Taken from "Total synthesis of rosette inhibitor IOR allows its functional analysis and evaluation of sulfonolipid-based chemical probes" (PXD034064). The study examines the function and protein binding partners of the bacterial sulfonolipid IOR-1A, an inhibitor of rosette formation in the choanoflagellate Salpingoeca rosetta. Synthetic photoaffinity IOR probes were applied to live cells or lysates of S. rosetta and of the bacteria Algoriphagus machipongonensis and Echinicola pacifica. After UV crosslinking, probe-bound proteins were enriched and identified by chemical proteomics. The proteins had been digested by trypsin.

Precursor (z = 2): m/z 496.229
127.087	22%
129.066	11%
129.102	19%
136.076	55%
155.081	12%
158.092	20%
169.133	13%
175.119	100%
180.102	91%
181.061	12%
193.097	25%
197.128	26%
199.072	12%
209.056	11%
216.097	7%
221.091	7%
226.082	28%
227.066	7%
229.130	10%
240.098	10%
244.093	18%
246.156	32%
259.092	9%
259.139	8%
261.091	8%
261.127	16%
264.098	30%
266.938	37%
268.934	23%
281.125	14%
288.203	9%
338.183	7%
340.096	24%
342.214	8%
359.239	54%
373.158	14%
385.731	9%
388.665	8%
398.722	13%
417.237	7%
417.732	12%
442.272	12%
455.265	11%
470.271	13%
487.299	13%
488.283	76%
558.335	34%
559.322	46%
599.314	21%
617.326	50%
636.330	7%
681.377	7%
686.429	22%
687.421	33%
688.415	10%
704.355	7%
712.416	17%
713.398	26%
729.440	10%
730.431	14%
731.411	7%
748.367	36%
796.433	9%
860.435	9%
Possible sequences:
#1 ENMEEIAR	very high
Matched intensity: 36%
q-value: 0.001
Measured neutral mass: 990.443 Da
Residues the ladder does not order: E1-N2
What each peak is: 158.09 = y(1)-NH3 | 175.12 = y(1) | 216.10 = a(2) | 226.08 = b(2)-H2O | 227.07 = b(2)-NH3 | 229.13 = y(2)-NH3 | 244.09 = b(2) | 246.16 = y(2) | 342.21 = y(3)-NH3 | 359.24 = y(3) | 470.27 = y(4)-H2O | 488.28 = y(4) | 599.31 = y(5)-H2O | 617.33 = y(5) | 748.37 = y(6)